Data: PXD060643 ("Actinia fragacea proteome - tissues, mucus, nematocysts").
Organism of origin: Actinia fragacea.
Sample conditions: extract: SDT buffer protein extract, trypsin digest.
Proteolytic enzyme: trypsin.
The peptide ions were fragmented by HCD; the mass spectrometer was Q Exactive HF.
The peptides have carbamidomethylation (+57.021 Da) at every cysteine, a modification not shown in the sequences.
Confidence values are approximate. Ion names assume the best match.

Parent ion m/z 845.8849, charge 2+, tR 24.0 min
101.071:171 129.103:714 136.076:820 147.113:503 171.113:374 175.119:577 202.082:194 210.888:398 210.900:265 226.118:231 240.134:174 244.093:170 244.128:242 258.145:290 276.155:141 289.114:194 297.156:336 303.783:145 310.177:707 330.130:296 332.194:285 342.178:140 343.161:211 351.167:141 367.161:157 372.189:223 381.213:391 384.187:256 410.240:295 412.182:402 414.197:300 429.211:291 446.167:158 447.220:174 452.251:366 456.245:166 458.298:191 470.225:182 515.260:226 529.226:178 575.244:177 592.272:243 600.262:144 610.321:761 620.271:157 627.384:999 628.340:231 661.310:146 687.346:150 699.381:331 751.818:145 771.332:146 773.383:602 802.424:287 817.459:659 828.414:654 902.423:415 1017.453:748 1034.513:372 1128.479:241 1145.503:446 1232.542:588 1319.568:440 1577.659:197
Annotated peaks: 136.08 imm Y, 610.32 y6, 1017.45 y9, 129.10 y1-H2O, 310.18 y2, 773.38 y7, 1232.54 y11, 147.11 y1, 1145.50 y10, 1319.57 y12, 902.42 y8, 381.21 y3, 171.11 b2, 452.25 y4, 258.15 b3, 244.13 internal TAA, 1128.48 y10-NH3, 226.12 internal TAA-H2O, 372.19 b4, 1577.66 y15, 202.08 internal SN, 289.11 internal SNS, 529.23 b6-NH3, 240.13 b3-H2O, 101.07 imm Q, 244.09 internal QD, 771.33 b8-H2O, 751.82 y14-H2O(2+)
Top candidate: IGSNSSQDEYGTAAYK 99%
Explained intensity: 51%; Cleavages seen: 14 of 15; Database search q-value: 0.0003; Source protein: Gelsolin-like protein 1 (LOC116300248, A0A6P8IA26); Position in protein: 98-113; Observed mass: 1689.755 Da